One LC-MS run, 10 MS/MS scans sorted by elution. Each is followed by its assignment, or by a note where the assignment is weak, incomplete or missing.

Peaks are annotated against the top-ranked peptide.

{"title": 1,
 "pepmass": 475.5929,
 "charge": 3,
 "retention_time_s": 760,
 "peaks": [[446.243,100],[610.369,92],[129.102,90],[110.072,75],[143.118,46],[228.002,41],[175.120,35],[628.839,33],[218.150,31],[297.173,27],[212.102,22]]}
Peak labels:
y1-H2O 129.10
int PN 212.10
y2 218.15
b5-NH3++ 297.17
y4 446.24
b5 610.37
Putative peptide: KRPIDPNASPMAK
Estimated probability: 0.90
Precursor neutral mass: 1423.757 Da

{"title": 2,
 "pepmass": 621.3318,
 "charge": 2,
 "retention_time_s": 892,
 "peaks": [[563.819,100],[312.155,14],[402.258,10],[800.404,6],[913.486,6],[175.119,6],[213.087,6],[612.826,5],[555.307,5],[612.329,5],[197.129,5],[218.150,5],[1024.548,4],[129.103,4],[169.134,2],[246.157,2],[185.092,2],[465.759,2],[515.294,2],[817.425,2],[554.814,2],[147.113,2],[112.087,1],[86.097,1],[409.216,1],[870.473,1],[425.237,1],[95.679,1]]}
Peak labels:
immonium L/I 86.10
immonium R-NH3 112.09
int PV-CO 169.13
y1 175.12
a2 185.09
int PV 197.13
b2 213.09
y2 246.16
b3 312.16
y3 402.26
y7++ 409.22
b4 425.24
y8++ 465.76
y9++ 515.29
y10-H2O++ 554.81
y10-NH3++ 555.31
y10++ 563.82
parent-H2O++ 612.33
parent-NH3++ 612.83
y7-NH3 800.40
y7 817.43
y8-NH3 913.49
Putative peptide: DPVITQADRAR
Estimated probability: 0.99
Precursor neutral mass: 1240.649 Da

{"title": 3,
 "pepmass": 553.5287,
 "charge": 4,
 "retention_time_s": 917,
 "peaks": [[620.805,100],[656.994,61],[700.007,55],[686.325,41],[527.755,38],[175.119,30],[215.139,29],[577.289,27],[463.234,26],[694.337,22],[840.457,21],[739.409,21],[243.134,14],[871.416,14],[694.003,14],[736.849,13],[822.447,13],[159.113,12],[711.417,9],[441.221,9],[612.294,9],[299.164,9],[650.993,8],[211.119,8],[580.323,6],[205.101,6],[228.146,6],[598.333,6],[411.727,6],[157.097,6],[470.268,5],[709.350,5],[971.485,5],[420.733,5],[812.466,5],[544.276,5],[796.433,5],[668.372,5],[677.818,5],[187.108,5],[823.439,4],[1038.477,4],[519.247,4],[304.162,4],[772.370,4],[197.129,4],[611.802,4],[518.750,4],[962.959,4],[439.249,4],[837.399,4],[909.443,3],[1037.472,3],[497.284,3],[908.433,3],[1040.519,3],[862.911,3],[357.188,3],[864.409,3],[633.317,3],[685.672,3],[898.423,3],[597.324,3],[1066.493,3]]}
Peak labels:
int SV-CO 159.11
y1 175.12
int SV 187.11
a2 215.14
int AR 228.15
b2 243.13
y4++ 299.16
y2 304.16
int EAR 357.19
b8-H2O++ 411.73
b8++ 420.73
y3 441.22
y7++ 463.23
b4 470.27
y8-H2O++ 518.75
y8-H2O++ M+1 519.25
y8++ 527.76
y9++ 577.29
y4 597.32
y10-H2O++ 611.80
y10-NH3++ 612.29
y10++ 620.81
y16+++ 633.32
y17+++ 656.99
b6 668.37
y11-NH3++ 677.82
y11++ 686.33
y18+++ 700.01
a7 711.42
y12++ 736.85
b7 739.41
y13++ 772.37
a8 812.47
b8-H2O 822.45
y6-NH3 837.40
b8 840.46
y15-NH3++ 862.91
y15++ 871.42
y7-NH3 908.43
y7-NH3 M+1 909.44
y8-NH3 1037.47
b10-H2O 1040.52
Putative peptide: LEARPTATMSVEAQERHER
Estimated probability: 0.99
Precursor neutral mass: 2210.086 Da

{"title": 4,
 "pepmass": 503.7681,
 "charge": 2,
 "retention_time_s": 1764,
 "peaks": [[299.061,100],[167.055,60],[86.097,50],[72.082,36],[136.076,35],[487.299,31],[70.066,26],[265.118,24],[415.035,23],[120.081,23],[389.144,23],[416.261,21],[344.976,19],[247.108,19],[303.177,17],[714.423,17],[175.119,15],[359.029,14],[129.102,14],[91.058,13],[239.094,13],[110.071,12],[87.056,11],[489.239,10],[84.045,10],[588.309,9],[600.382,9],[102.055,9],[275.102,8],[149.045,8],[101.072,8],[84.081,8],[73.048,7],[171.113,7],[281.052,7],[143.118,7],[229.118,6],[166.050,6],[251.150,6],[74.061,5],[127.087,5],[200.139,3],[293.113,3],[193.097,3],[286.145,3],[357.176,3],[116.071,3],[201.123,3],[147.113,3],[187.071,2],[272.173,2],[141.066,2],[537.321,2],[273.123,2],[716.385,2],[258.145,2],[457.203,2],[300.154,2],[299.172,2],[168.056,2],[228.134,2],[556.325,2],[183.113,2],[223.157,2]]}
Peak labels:
immonium E-H2O 84.05
immonium L/I 86.10
immonium N 87.06
a1 102.06
immonium Y 136.08
y1 175.12
a2 265.12
b2-H2O 275.10
b2 293.11
int NLA 299.17
y3 303.18
b3-H2O 389.14
y4 416.26
y5 487.30
y6 600.38
y7 714.42
Putative peptide: EYNLALGAR
Estimated probability: 0.99
Precursor neutral mass: 1005.522 Da

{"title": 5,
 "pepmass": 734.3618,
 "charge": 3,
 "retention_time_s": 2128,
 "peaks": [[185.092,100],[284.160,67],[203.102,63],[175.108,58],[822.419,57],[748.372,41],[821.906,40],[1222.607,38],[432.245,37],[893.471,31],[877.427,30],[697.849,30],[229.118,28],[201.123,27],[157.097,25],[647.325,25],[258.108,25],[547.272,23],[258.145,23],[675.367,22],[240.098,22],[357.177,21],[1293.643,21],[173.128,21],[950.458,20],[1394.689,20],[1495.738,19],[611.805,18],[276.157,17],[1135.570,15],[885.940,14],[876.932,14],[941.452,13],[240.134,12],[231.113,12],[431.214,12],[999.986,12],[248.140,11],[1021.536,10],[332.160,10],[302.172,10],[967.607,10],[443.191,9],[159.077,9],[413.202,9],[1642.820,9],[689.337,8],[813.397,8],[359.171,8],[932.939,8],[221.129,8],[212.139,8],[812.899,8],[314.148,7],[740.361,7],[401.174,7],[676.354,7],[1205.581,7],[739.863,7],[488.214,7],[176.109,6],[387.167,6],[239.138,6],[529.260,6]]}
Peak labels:
int GV 157.10
int AS 159.08
int TV-CO 173.13
a2 175.11
a2 M+1 176.11
b2-H2O 185.09
int TV 201.12
b2 203.10
int VE 229.12
int EQ-H2O 240.10
int EQ 258.11
y2-H2O 258.15
y2 276.16
b3-H2O 284.16
b3 302.17
int NQA 314.15
int VEQ 357.18
b4-H2O 413.20
b4 431.21
y4 432.25
y5-H2O 529.26
y5 547.27
y11++ 611.81
y12++ 647.33
y6 675.37
y13-NH3++ 689.34
y13++ 697.85
y14-NH3++ 739.86
y14-NH3++ M+1 740.36
y14++ 748.37
y15-H2O++ 812.90
y15-NH3++ 813.40
y15++ 821.91
y16-H2O++ 876.93
y16-NH3++ 877.43
y16++ 885.94
y8 893.47
y17-H2O++ 941.45
y17++ 950.46
y18++ 999.99
y9 1021.54
y10 1135.57
y11-NH3 1205.58
y11 1222.61
y12 1293.64
y13 1394.69
y14 1495.74
y15 1642.82
Putative peptide: TTVEQFTTASNQAFKDGVEK
Estimated probability: 0.99
Precursor neutral mass: 2200.064 Da

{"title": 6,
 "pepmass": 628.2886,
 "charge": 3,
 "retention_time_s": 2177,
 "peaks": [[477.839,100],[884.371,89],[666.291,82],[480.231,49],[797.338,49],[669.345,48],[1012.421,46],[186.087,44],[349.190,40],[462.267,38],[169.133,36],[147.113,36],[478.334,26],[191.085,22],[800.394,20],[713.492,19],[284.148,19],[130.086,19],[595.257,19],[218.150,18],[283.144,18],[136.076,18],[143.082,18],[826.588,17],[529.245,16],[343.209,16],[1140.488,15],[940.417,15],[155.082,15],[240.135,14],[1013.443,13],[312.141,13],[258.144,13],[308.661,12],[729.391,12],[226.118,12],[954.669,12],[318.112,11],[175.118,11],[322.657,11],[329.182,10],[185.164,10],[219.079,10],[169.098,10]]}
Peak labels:
y1-NH3 130.09
y1 147.11
int AP 169.10
int GAG 186.09
int SM-CO 191.09
y2 218.15
int SM 219.08
b2-H2O 240.14
b2 258.14
int MAD 318.11
b6++ 322.66
y3 349.19
y4 480.23
b5-H2O 529.25
y5 595.26
y6 666.29
y7 797.34
b8 800.39
y8 884.37
y10 1012.42
y12 1140.49
Putative peptide: EKSMAPVGAGASMADMMAK
Estimated probability: 0.99
Precursor neutral mass: 1881.844 Da

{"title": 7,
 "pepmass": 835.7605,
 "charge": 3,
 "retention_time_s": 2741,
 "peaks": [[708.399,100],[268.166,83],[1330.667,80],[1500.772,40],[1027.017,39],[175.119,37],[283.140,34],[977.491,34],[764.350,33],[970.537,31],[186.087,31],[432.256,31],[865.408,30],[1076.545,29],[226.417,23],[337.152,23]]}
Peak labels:
y1 175.12
b2 186.09
int PAV 268.17
b3 283.14
b4-NH3 337.15
y4 432.26
y6 708.40
y8 970.54
y19++ 977.49
y20++ 1027.02
y21++ 1076.55
y12 1330.67
y14 1500.77
Putative peptide: ANPAVVTASGHGLSTGDYVYITGVR
Estimated probability: 0.90
Precursor neutral mass: 2504.260 Da

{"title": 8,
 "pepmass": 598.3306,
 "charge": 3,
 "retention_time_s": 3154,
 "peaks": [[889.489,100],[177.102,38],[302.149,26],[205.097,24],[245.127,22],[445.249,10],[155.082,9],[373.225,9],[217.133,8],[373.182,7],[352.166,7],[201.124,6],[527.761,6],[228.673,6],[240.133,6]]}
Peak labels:
int GP 155.08
a2 177.10
int SL 201.12
b2 205.10
int PF-CO 217.13
int PF 245.13
int GPF 302.15
b4-H2O 373.18
y7++ 445.25
y7 889.49
Putative peptide: GFVSLGPFVPYTKPQR
Estimated probability: 0.60
Other candidates: other [0.40]
Precursor neutral mass: 1791.970 Da

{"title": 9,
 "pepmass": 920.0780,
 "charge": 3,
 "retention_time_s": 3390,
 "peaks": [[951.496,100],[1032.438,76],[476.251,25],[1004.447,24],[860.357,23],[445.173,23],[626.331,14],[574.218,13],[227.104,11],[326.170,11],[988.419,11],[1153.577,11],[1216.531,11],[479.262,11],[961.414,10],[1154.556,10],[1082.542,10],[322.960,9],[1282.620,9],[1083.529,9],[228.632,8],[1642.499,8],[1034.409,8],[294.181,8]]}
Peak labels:
int PE 227.10
y2 294.18
int PEV 326.17
int PSME 445.17
y8++ 476.25
y4 479.26
int PSMEE 574.22
y5 626.33
b8 860.36
y8 951.50
b9 961.41
a10 1004.45
b10 1032.44
y9 1082.54
y10 1153.58
b12 1216.53
y11 1282.62
Putative peptide: AAREEMGDTAPSMEEAMPEVFGQFK
Estimated probability: 0.90
Precursor neutral mass: 2757.212 Da

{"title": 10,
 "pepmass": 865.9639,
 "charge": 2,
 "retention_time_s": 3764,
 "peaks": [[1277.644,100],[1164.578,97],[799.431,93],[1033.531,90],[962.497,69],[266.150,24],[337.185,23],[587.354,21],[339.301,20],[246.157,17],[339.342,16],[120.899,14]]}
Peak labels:
y2 246.16
b4-H2O 337.19
y5 587.35
y7 799.43
y8 962.50
y9 1033.53
y10 1164.58
y11 1277.64
Putative peptide: LGPSVLMAYPDLVEAR
Estimated probability: 0.90
Precursor neutral mass: 1729.913 Da

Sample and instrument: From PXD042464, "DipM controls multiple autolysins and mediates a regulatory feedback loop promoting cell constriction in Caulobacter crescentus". The sample was taken from Caulobacter vibrioides. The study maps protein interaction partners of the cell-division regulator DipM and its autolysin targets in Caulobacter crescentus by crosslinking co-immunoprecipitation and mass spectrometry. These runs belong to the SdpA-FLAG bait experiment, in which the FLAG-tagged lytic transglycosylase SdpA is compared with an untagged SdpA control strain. Recorded for this sample: strain: NA1000 derivative; material: cells; extract: anti-FLAG co-immunoprecipitation after formaldehyde crosslinking. Digest: trypsin. Instrument: Q Exactive Plus, HCD.